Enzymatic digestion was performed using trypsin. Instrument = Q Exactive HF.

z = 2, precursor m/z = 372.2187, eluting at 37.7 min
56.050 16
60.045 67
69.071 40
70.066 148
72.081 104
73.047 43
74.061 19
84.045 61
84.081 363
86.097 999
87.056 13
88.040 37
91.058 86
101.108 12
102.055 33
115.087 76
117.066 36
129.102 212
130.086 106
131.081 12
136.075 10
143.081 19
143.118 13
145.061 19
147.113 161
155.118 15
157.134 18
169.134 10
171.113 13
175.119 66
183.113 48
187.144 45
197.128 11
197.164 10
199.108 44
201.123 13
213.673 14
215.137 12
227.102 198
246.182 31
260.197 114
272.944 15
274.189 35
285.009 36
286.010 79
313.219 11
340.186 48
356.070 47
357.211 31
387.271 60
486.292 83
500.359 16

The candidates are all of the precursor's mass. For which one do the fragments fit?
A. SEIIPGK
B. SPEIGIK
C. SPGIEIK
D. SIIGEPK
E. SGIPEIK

(E)
Matched b and y ions per candidate: 1 for A, 2 for B, 2 for C, 2 for D and 4 for E.

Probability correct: 0.90
What each peak is:
- a_1, 60.05
- imm. P, 70.07
- imm. E-H2O, 84.05
- imm. K-NH3, 84.08
- imm. L/I, 86.10
- imm. K, 101.11
- imm. E, 102.06
- a_2, 117.07
- y_1-H2O, 129.10
- y_1-NH3, 130.09
- internal GI-CO, 143.12
- b_2, 145.06
- y_1, 147.11
- internal GI, 171.11
- internal PE-CO, 199.11
- internal PE, 227.10
- y_2, 260.20
- internal IPE, 340.19
- y_4, 486.29